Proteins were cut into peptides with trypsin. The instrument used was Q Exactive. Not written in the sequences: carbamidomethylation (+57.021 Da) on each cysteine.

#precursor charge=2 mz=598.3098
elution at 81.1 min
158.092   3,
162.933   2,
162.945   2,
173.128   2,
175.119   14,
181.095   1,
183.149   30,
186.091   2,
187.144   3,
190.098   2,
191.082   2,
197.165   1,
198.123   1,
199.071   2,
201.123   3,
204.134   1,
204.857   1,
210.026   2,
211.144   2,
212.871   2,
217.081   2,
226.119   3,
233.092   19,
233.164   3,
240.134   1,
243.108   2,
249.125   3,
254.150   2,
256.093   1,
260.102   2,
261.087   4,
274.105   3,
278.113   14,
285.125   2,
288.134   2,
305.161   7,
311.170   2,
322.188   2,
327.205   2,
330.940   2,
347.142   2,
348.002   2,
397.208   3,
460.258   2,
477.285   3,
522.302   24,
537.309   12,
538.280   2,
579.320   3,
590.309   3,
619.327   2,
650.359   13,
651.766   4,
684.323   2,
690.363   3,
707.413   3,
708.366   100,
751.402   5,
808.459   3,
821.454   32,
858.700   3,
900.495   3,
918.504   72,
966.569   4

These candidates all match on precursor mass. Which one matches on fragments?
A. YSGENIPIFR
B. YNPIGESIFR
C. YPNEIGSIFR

Best fit: B

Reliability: very high
Fragment assignments:
  708.366 y6
  918.504 y8
  821.454 y7
  183.149 internal PI-CO
  522.302 y4
  278.113 b2
  175.119 y1
  305.161 y2-NH3
  261.087 b2-NH3
  900.495 y8-H2O
  201.123 internal SI
  690.363 y6-H2O
  274.105 internal GES
  158.092 y1-NH3
  397.208 internal PIGE
  322.188 y2
  211.144 internal PI
  173.128 internal SI-CO
  217.081 internal ES
  199.071 internal ES-H2O
  260.102 b2-H2O
  256.093 internal GES-H2O